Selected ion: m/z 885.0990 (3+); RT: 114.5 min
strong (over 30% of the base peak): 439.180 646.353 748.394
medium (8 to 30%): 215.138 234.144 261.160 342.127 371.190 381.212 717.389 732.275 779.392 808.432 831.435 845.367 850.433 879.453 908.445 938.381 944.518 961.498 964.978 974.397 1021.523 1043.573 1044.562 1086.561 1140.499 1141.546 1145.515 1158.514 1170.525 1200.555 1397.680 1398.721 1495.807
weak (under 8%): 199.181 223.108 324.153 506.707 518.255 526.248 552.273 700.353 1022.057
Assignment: ELGEGEETELAPPEDLLNAPPAFSK
P(correct): 0.90
Alternative assignments: n/a
Chemical formula: C117H181N27O43 | Theoretical neutral mass: 2652.2807 Da | Precursor mass error: -2.1 ppm | Explained intensity: 56% | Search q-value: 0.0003
Ions assigned:
215.138 a2
234.144 y2
324.153 internal PPE
342.127 internal PED
381.212 y3
439.180 internal PPED
646.353 y6
717.389 y7
748.394 y14^2
831.435 y8
944.518 y9
974.397 b9
1140.499 b11-18
1158.514 b11
1398.721 y13

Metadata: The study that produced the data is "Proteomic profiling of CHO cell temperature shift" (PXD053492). Species sampled: Cricetulus griseus. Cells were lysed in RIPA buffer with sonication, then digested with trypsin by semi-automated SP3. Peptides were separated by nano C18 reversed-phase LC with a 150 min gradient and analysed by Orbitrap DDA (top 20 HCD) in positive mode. Recorded for this sample: strain: CHO-K1 (monoclonal antibody producing); material: cells; medium: SFM-II; treatment: temperature shift to 31 °C. Enzyme used for proteolysis: trypsin. Note that the data were acquired on Orbitrap Eclipse with HCD fragmentation.